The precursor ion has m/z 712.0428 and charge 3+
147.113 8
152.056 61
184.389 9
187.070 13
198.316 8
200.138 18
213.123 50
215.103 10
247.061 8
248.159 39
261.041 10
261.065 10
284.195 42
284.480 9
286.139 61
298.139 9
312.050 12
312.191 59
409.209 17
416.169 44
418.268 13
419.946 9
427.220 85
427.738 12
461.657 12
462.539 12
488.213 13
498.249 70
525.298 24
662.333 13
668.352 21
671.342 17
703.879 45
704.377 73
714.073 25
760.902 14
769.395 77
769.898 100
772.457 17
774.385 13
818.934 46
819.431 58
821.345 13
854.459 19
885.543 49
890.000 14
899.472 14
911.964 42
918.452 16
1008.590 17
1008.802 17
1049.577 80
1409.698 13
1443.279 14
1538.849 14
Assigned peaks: 147.113 [y1 +K], 248.159 [y2 +T], 418.268 [y4 +AV], 1049.577 [y9], 525.298 [y9++], 668.352 [y12++ +ASQ], 703.879 [y13++ +A], 769.395 [y14++ +M], 818.934 [y15++ +V], 854.459 [y16++ +A], 911.964 [y17++ +D], 213.123 [b2 +(fo)-IA], 312.191 [b3 +V], 427.220 [b4 +D], 498.249 [b5 +A], 760.902 [y14-NH3++], 409.209 [b4-H2O], 284.195 [a3], 187.070 [internal-DA], 215.103 [internal-VD], 286.139 [internal-AVD], 704.377 [y13++ 13C], 769.898 [y14++ 13C], 819.431 [y15++ 13C]
Candidate peptides:
1. (fo)-IAVDAVMAASQPHHFLAVTK (prob. 85%)
Formula: C96H152N26O27S
Share of listed intensity explained: 67%
Bonds covered: 11 of 19
Protein: Phospho-2-dehydro-3-deoxyheptonate aldolase (CCNA_01463, A0A0H3C6M7)
Protein's organism: Caulobacter vibrioides
Residues the ladder does not order: I1-A2, A9-Q11, P12-L16, A17-V18

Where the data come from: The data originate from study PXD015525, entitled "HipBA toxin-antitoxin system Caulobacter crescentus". Sample source (organism): Caulobacter vibrioides NA1000. Sample conditions: strain: NA1000; material: cells; genotype: wild type; time: exponential phase; medium: PYE; extract: SCX fraction, IMAC phosphopeptide enrichment. Digestion of the proteins employed trypsin. The fragmentation method was HCD, and the measurements were made on Q Exactive.